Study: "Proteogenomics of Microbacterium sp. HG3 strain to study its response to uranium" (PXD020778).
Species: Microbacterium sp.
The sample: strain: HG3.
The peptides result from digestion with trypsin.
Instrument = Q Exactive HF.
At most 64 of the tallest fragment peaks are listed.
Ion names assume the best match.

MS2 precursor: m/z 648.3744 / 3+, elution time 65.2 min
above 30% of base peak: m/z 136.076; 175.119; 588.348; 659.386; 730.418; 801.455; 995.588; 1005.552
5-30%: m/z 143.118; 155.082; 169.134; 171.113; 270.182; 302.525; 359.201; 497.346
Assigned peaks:
175.119 y1 +R
588.348 y5
659.386 y6 +A
730.418 y7 +A
801.455 y8 +A
1005.552 y10 +GF
171.113 b2 +VA
270.182 b3 +V
497.346 b5 +KV
995.588 b11
143.118 a2
Suggested sequence: VAVKVPATTAGFAAASNLVR
Conf.: 0.99
Formula: C87H147N25O25; Theoretical neutral mass: 1942.1000 Da; Error: +0.7 ppm; Intensity explained: 81%; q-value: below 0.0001; Measured neutral mass: 1942.101 Da